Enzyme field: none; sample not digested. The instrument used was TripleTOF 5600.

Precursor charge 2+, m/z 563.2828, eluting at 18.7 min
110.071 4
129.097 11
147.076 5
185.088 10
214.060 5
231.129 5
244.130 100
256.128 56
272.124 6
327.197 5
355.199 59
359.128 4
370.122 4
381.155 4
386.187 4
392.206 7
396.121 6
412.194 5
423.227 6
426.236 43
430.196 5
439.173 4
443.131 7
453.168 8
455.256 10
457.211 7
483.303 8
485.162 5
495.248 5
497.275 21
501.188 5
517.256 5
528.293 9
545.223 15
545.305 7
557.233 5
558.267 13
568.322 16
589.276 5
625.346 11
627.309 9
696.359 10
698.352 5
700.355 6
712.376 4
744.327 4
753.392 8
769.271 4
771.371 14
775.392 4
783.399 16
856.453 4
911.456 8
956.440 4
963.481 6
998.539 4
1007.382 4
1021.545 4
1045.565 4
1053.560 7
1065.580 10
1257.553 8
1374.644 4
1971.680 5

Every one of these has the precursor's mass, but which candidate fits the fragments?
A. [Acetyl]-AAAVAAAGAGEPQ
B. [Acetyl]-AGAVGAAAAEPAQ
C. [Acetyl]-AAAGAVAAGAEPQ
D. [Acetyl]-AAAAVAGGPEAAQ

Final answer: A, [Acetyl]-AAAVAAAGAGEPQ. Matches among the b and y ions: 14 for A, 1 for B, 6 for C and 5 for D.

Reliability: 0.99
Peak labels: 147.076 y1, 185.088 b2, 244.130 y2, 256.128 b3, 355.199 b4, 412.194 y4-H2O, 426.236 b5, 430.196 y4, 497.275 b6, 558.267 y6, 568.322 b7, 625.346 b8, 696.359 b9, 753.392 b10, 771.371 y9